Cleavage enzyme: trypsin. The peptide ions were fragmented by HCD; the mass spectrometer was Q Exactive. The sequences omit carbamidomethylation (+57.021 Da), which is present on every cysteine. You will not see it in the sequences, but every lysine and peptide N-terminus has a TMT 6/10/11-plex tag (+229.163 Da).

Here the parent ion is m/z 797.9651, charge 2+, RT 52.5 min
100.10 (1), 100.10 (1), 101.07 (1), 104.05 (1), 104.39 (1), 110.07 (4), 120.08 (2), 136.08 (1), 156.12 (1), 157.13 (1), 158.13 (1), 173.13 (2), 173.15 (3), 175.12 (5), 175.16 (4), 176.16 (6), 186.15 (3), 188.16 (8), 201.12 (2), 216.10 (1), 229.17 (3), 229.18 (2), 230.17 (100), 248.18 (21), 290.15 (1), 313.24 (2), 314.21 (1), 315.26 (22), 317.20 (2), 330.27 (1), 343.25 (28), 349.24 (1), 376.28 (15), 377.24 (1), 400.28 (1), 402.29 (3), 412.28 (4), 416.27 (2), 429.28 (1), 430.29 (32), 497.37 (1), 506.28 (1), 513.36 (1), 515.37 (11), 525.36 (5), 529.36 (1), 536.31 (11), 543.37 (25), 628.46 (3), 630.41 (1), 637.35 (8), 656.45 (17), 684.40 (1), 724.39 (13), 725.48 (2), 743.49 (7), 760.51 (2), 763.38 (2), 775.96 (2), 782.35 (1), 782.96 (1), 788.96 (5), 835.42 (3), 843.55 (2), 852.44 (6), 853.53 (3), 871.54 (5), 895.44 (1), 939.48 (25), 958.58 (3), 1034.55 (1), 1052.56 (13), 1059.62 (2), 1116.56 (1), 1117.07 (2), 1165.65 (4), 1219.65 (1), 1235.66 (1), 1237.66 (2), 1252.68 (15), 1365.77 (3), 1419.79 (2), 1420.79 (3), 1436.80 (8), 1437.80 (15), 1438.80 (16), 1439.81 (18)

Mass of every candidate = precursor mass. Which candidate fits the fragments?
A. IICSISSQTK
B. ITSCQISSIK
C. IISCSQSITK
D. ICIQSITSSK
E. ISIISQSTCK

E. Ion types: b and y; matched: 4 for A, 4 for B, 6 for C, 4 for D and 18 for E.

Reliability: 0.99
Matched peaks: 376.28 y1; 536.31 y2; 637.35 y3; 724.39 y4; 852.44 y5; 939.48 y6; 1052.56 y7; 1165.65 y8; 1252.68 y9; 343.25 b1; 430.29 b2; 543.37 b3; 656.45 b4; 743.49 b5; 871.54 b6; 958.58 b7; 1059.62 b8; 1219.65 b9; 835.42 y5-NH3; 1034.55 y7-H2O; 412.28 b2-H2O; 525.36 b3-H2O; 725.48 b5-H2O; 853.53 b6-H2O; 315.26 a1; 402.29 a2; 515.37 a3; 628.46 a4; 843.55 a6; 788.96 precursor-H2O^2+; 173.13 internal-SI-CO; 201.12 internal-SI; 216.10 internal-SQ; 314.21 internal-SII; 101.07 imm. Q; 230.17 tag ion